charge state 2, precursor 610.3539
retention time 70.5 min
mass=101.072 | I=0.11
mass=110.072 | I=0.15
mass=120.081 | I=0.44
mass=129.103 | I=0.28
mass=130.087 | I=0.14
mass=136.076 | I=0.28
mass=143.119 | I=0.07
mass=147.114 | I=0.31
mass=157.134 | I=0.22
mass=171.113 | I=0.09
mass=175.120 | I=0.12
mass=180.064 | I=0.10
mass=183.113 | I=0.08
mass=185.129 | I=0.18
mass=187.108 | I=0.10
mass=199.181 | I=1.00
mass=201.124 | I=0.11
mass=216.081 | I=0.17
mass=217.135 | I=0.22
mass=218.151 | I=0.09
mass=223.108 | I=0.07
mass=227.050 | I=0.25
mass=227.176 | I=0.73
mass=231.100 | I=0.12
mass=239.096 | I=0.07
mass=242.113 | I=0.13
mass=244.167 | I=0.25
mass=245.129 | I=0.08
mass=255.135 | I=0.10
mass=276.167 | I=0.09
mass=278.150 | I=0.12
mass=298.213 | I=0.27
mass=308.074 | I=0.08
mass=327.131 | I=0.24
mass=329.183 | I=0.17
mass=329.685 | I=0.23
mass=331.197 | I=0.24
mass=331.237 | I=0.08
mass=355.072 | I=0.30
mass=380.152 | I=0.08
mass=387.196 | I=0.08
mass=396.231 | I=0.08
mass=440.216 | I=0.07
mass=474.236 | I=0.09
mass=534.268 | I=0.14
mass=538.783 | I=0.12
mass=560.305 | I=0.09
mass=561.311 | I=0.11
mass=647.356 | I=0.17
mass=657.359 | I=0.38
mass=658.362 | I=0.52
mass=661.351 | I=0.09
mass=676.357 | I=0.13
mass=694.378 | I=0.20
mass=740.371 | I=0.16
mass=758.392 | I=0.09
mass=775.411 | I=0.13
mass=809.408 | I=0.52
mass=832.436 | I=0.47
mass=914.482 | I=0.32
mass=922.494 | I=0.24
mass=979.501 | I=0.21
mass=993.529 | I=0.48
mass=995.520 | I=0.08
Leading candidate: LLALN(deam)SLYSPK
Match confidence: very high
Competing matches: nothing close
Modifications: deamidation on N5
Chemical formula: C57H94N12O17
Calculated monoisotopic mass: 1218.6860 Da
Mass error: +5.9 ppm
Bond coverage: 7 of 10
Protein match: DNA-dependent protein kinase catalytic subunit (PRKDC, P78527)
Residues: 2539-2549
Organism: Homo sapiens
Interpreted peaks:
mass=101.072 | I=0.11 | ann=n/a
mass=110.072 | I=0.15 | ann=n/a
mass=120.081 | I=0.44 | ann=n/a
mass=129.103 | I=0.28 | ann=y1-H2O
mass=130.087 | I=0.14 | ann=y1-NH3
mass=136.076 | I=0.28 | ann=imm. Y
mass=143.119 | I=0.07 | ann=n/a
mass=147.114 | I=0.31 | ann=y1
mass=157.134 | I=0.22 | ann=n/a
mass=171.113 | I=0.09 | ann=n/a
mass=175.120 | I=0.12 | ann=n/a
mass=180.064 | I=0.10 | ann=n/a
mass=183.113 | I=0.08 | ann=n/a
mass=185.129 | I=0.18 | ann=n/a
mass=187.108 | I=0.10 | ann=n/a
mass=199.181 | I=1.00 | ann=a2
mass=201.124 | I=0.11 | ann=n/a
mass=216.081 | I=0.17 | ann=n/a
mass=217.135 | I=0.22 | ann=n/a
mass=218.151 | I=0.09 | ann=n/a
mass=223.108 | I=0.07 | ann=n/a
mass=227.050 | I=0.25 | ann=n/a
mass=227.176 | I=0.73 | ann=b2
mass=231.100 | I=0.12 | ann=n/a
mass=239.096 | I=0.07 | ann=n/a
mass=242.113 | I=0.13 | ann=n/a
mass=244.167 | I=0.25 | ann=y2
mass=245.129 | I=0.08 | ann=n/a
mass=255.135 | I=0.10 | ann=n/a
mass=276.167 | I=0.09 | ann=n/a
mass=278.150 | I=0.12 | ann=n/a
mass=298.213 | I=0.27 | ann=b3
mass=308.074 | I=0.08 | ann=n/a
mass=327.131 | I=0.24 | ann=n/a
mass=329.183 | I=0.17 | ann=n/a
mass=329.685 | I=0.23 | ann=n/a
mass=331.197 | I=0.24 | ann=y3
mass=331.237 | I=0.08 | ann=n/a
mass=355.072 | I=0.30 | ann=n/a
mass=380.152 | I=0.08 | ann=n/a
mass=387.196 | I=0.08 | ann=n/a
mass=396.231 | I=0.08 | ann=n/a
mass=440.216 | I=0.07 | ann=n/a
mass=474.236 | I=0.09 | ann=n/a
mass=534.268 | I=0.14 | ann=n/a
mass=538.783 | I=0.12 | ann=n/a
mass=560.305 | I=0.09 | ann=n/a
mass=561.311 | I=0.11 | ann=n/a
mass=647.356 | I=0.17 | ann=n/a
mass=657.359 | I=0.38 | ann=n/a
mass=658.362 | I=0.52 | ann=n/a
mass=661.351 | I=0.09 | ann=n/a
mass=676.357 | I=0.13 | ann=n/a
mass=694.378 | I=0.20 | ann=y6
mass=740.371 | I=0.16 | ann=n/a
mass=758.392 | I=0.09 | ann=n/a
mass=775.411 | I=0.13 | ann=n/a
mass=809.408 | I=0.52 | ann=y7
mass=832.436 | I=0.47 | ann=n/a
mass=914.482 | I=0.32 | ann=n/a
mass=922.494 | I=0.24 | ann=y8
mass=979.501 | I=0.21 | ann=n/a
mass=993.529 | I=0.48 | ann=y9
mass=995.520 | I=0.08 | ann=n/a

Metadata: Sample origin: Homo sapiens. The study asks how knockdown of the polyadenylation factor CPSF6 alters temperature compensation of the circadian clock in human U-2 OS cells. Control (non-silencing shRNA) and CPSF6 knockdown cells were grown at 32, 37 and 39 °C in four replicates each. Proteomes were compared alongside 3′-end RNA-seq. Sample details: strain: U-2 OS; material: cells. Peptides were produced with trypsin as the protease. MS2 spectra: HCD, acquired on Q Exactive HF.